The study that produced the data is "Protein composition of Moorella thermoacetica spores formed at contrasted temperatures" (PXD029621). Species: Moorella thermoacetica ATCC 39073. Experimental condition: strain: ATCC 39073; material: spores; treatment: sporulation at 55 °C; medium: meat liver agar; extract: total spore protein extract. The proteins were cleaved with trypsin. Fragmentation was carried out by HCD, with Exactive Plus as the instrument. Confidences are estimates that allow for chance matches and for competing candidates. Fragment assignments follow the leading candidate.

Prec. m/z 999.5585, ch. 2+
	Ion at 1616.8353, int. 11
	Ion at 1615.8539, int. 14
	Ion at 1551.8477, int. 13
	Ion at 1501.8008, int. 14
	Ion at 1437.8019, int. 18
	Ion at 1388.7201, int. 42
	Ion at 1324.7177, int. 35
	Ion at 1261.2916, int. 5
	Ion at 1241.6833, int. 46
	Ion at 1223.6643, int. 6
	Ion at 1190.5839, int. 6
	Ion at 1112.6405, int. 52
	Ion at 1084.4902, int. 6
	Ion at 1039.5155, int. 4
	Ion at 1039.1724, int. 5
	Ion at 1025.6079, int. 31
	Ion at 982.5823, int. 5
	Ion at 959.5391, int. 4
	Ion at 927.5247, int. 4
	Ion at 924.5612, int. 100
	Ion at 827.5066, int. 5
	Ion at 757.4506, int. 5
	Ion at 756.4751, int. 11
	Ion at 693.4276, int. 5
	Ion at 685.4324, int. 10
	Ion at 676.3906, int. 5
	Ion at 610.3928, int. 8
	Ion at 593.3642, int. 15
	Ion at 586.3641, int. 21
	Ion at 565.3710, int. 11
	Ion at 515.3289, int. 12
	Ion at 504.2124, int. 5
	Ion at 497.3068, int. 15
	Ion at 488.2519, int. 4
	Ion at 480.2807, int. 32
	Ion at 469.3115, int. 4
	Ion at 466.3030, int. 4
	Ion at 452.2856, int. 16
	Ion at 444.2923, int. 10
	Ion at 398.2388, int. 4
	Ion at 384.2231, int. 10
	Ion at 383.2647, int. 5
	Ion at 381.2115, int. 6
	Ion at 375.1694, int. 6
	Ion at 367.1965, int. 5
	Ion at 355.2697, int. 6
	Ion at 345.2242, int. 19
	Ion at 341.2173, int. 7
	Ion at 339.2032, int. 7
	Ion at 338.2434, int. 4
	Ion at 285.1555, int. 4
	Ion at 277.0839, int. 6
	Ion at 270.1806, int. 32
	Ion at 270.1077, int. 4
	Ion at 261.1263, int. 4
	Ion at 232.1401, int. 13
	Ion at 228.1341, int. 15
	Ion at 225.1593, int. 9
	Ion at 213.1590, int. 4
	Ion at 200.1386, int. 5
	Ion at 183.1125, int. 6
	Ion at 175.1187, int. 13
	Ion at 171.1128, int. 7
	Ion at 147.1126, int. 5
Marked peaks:
- 175.1187: y1 +R
- 232.1401: y2 +G
- 345.2242: y3 +L
- 444.2923: y4 +V
- 515.3289: y5 +A
- 586.3641: y6 +A
- 685.4324: y7 +V
- 756.4751: y8 +A
- 827.5066: y9 +A
- 924.5612: y10 +P
- 1025.6079: y11 +T
- 1112.6405: y12 +S
- 1241.6833: y13 +E
- 1388.7201: y14 +M[Oxidation]
- 1501.8008: y15 +L
- 1615.8539: y16 +N
- 171.1128: b2 +IG
- 270.1806: b3 +V
- 383.2647: b4 +L
- 497.3068: b5 +N
- 610.3928: b6 +L
- 1223.6643: y13-H2O
- 1324.7177: y14-CH4SO
- 1437.8019: y15-CH4SO
- 1551.8477: y16-CH4SO
- 480.2807: b5-NH3
- 593.3642: b6-NH3
- 693.4276: b7-CH4SO
- 355.2697: a4
- 469.3115: a5
- 200.1386: internal LN-CO
- 213.1590: internal VL
- 228.1341: internal LN
- 261.1263: internal LM[Oxidation]
- 277.0839: internal M[Oxidation]E
- 339.2032: internal PAAV
- 341.2173: internal LNL
- 375.1694: internal NLM[Oxidation]
- 384.2231: internal GVLN
- 488.2519: internal LNLM[Oxidation]
- 504.2124: internal NLM[Oxidation]E
Likeliest peptide: IGVLNLM[Oxidation]ESTPAAVAAVLGR - firm, 99%
Formula: C87H152N24O27S; Share of listed intensity explained: 83%; Bonds covered: 18 of 19; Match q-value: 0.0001; From protein: Asp/Glu racemase (Moth_0208, Q2RLZ6); Neutral mass: 1997.102 Da; Order not shown by the fragments: I1-G2